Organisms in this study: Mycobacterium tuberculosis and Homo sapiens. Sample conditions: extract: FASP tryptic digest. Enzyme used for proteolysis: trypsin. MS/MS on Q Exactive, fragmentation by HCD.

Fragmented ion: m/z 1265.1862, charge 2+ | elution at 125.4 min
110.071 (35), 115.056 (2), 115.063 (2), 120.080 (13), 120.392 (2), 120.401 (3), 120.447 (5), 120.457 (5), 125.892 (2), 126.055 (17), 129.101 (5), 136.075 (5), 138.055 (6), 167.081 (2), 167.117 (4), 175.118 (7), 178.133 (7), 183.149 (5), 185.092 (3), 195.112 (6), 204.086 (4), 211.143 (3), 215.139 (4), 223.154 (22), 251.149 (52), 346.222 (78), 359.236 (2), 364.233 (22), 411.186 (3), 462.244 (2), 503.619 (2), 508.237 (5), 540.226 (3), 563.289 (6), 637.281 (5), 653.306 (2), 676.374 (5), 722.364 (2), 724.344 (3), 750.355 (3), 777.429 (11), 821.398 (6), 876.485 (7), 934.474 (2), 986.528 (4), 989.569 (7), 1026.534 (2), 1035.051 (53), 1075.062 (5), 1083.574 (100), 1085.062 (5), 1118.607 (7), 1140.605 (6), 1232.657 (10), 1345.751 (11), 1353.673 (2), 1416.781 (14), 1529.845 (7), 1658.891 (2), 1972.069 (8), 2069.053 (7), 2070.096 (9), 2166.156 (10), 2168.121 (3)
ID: HLLPPPSEELALNELVTLTCLAR, probability 99%
Mods: none
Chemical formula: C113H189N29O34S
Monoisotopic mass: 2528.3672 Da
Mass error: -3.7 ppm
Explained intensity: 82%
Bonds covered: 18 of 22
Precursor neutral mass: 2528.358 Da
Specificity: one end was not made by the enzyme
Residues the ladder does not order: H1-L2, P6-E8, L21-A22
Peak identities: immonium H 110.071 | int(PS-H2O) 167.081 | int(PP-CO) 167.117 | y1 175.118 | int(LP-CO) 183.149 | int(PS) 185.092 | int(PP) 195.112 | int(LP) 211.143 | int(TL) 215.139 | a2 223.154 | b2 251.149 | b3-H2O 346.222 | y3 359.236 | b3 364.233 | int(PPSE) 411.186 | y4 462.244 | int(PPPSE) 508.237 | int(PPSEE) 540.226 | y5 563.289 | int(PPPSEE) 637.281 | int(PPSEEL) 653.306 | y6 676.374 | y7 777.429 | y8 876.485 | y18 2+ 986.528 | y9 989.569 | y19-NH3 2+ 1026.534 | y19 2+ 1035.051 | y20-NH3 2+ 1075.062 | y20 2+ 1083.574 | y10 1118.607 | y11 1232.657 | y12 1345.751 | y13 1416.781 | y14 1529.845 | y15 1658.891 | y18 1972.069 | y19 2069.053 | y20 2166.156